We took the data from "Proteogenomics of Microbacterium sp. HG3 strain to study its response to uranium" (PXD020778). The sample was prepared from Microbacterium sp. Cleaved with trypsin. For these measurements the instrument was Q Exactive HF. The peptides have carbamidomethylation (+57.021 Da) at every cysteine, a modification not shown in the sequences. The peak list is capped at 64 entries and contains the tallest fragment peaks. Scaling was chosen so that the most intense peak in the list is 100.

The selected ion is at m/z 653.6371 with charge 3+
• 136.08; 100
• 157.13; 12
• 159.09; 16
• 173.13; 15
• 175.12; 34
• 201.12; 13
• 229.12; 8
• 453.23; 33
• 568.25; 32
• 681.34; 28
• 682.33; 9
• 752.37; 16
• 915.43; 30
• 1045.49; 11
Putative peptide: LDGTGVWDAEYALDFMR
P(correct): 0.90
Error: +0.7 ppm | Matched intensity: 78% | Cleavages seen: 6 of 16 | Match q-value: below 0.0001 | Order taken from the database: L1-D2, G3-Y11, F15-M16
Peaks accounted for: {"136.08": "imm(Y)", "159.09": "imm(W)", "175.12": "y1", "201.12": "a2", "229.12": "b2", "453.23": "y3", "568.25": "y4", "681.34": "y5", "752.37": "y6"}